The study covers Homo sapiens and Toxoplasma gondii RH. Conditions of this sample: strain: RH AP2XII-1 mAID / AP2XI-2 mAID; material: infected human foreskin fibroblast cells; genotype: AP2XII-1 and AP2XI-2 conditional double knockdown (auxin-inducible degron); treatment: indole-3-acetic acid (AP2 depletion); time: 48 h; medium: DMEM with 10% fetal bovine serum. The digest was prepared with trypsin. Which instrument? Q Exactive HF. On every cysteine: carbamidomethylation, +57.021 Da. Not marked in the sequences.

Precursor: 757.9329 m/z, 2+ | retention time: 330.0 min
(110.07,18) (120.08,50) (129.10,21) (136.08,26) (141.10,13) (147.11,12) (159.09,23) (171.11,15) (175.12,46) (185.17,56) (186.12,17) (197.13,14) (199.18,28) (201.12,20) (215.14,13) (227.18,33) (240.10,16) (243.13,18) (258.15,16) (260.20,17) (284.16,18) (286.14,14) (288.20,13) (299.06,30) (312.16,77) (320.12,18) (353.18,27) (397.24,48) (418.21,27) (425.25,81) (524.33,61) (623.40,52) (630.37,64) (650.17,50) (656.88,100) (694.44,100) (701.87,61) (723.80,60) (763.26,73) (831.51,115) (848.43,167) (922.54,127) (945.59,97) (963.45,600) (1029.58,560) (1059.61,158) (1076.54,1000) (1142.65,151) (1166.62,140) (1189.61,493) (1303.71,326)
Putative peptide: VILLLDW[Dioxidation]VLNER (85%); or something else (15%)
Mods: dioxidation on W7
Elemental formula: C70H115N17O20
Precursor mass error: +0.5 ppm
Bonds covered: 6 of 11
Protein's organism: Toxoplasma gondii
Neutral mass: 1513.851 Da
Peak assignments: [(175.12, "y1"), (185.17, "a2"), (199.18, "internal IL-CO"), (227.18, "internal IL"), (418.21, "y3"), (848.43, "y6"), (963.45, "y7"), (1076.54, "y8"), (1189.61, "y9")]